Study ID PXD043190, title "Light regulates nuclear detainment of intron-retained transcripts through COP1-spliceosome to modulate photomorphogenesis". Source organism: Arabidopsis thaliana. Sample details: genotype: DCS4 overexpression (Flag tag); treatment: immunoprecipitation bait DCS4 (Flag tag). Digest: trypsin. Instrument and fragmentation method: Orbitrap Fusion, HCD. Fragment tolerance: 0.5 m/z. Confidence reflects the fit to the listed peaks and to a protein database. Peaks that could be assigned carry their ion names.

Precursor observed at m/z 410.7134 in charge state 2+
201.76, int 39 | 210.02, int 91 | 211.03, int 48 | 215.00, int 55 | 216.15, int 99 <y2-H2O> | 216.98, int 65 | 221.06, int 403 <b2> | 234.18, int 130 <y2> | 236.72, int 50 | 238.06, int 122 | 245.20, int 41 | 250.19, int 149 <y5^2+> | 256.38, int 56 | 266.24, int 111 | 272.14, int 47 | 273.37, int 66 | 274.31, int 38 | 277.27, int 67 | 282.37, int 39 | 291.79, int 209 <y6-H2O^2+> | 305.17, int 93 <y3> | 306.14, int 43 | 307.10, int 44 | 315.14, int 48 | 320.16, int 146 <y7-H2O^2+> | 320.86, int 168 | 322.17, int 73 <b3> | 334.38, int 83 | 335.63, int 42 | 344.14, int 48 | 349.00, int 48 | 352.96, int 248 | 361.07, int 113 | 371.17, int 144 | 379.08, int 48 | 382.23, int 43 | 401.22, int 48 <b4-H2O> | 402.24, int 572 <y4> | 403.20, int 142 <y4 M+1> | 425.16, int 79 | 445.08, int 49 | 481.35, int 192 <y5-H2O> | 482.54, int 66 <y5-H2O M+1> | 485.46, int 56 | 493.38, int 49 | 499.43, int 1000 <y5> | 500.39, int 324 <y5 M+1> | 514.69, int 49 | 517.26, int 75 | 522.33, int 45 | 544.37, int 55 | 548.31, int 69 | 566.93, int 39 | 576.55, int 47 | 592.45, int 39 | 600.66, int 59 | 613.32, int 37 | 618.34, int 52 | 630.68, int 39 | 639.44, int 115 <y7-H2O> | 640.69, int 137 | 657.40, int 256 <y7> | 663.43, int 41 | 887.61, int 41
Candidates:
1. YGTPPASK (confidence 99%)
Modifications: none
Formula: C37H57N9O12
Monoisotopic mass: 819.4127 Da
Intensity explained: 56%
Bonds covered: 6 of 7
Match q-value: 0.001